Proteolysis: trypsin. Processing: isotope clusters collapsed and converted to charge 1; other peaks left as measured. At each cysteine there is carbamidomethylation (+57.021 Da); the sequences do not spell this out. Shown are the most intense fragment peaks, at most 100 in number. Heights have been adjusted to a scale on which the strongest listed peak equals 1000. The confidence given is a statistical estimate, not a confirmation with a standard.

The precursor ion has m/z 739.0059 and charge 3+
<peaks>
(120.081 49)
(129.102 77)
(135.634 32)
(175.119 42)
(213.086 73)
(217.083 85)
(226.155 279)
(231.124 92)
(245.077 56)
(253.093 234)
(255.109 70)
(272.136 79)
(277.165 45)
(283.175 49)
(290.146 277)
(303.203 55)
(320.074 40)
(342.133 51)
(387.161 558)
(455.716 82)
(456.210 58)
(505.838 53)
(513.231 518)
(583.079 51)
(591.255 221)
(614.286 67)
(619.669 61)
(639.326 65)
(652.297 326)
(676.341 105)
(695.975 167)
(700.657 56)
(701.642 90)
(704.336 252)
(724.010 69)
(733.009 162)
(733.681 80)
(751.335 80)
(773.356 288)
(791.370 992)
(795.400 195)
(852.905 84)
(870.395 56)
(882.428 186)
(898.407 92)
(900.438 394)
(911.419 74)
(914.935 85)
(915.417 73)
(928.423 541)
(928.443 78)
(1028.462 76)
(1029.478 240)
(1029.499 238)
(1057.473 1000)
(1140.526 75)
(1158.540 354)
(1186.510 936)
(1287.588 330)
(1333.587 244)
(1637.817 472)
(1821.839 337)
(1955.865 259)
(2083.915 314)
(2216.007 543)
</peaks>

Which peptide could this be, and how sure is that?
DRN[+0.9840]GFISHEEFSGPKHDEL (prob. 0.98)

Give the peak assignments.
120.081 -> immonium F | 217.083 -> internal DE-28 | 226.155 -> internal PK | 245.077 -> internal DE | 253.093 -> internal HD | 255.109 -> b2-17 | 272.136 -> b2 | 283.175 -> internal GPK | 387.161 -> b3 | 455.716 -> b8-18^2+ | 456.210 -> b8-17^2+ | 513.231 -> y4 | 591.255 -> b5 | 676.341 -> a6 | 704.336 -> b6 | 733.009 -> parent-18^3+ | 773.356 -> b7-18 | 791.370 -> b7 | 795.400 -> y7 | 882.428 -> y8 | 900.438 -> a8 | 914.935 -> y16^2+ | 928.423 -> b8 | 1029.478 -> a9 | 1029.499 -> y9 | 1057.473 -> b9 | 1140.526 -> y10-18 | 1158.540 -> y10 | 1186.510 -> b10 | 1287.588 -> y11 | 1333.587 -> b11 | 1821.839 -> b16-18 | 2083.915 -> b18

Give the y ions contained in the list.
y4, y7, y8, y9, y10, y11 and y16.

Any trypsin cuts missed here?
2, after R2 and K15.

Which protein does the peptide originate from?
peptidylprolyl isomerase (LOC113506142, A0A7E5WX97, Trichoplusia ni), residues 166 to 184.

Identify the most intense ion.
Peak at m/z 1057.473, assigned b9: the first 9 residues (DRNGFISHE), charge 1+.